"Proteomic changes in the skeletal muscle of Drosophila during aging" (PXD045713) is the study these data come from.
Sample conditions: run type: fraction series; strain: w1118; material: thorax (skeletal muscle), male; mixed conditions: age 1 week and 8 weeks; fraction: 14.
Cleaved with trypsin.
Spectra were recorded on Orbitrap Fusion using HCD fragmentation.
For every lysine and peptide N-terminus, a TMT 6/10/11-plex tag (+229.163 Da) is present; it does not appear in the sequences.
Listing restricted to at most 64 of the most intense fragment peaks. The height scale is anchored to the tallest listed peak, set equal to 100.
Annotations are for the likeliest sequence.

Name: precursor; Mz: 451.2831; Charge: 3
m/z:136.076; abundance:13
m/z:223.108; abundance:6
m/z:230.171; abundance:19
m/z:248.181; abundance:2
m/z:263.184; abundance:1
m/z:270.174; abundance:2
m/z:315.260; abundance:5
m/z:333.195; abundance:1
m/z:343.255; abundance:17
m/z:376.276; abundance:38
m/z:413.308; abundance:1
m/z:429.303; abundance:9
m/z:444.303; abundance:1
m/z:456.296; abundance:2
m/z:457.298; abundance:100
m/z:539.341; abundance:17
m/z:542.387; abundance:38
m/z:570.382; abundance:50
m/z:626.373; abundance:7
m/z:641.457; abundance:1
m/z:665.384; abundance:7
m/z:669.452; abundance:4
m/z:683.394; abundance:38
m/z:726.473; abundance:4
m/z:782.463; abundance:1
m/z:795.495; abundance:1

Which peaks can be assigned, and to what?
  376.276 y1 +K
  539.341 y2 +Y
  270.174 y2 2+
  626.373 y3 +S
  683.394 y4 +G
  782.463 y5 +V
  343.255 b1 +L
  457.298 b2 +N
  570.382 b3 +I
  669.452 b4 +V
  726.473 b5 +G
  665.384 y4-H2O
  333.195 y4-H2O 2+
  795.495 b6-H2O
  315.260 a1
  429.303 a2
  542.387 a3
  641.457 a4
  136.076 immonium Y
  230.171 whole tag

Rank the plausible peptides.
LNIVGSYK, very high, 99%

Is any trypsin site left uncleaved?
No site was missed.

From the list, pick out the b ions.
b1, b2, b3, b4 and b5.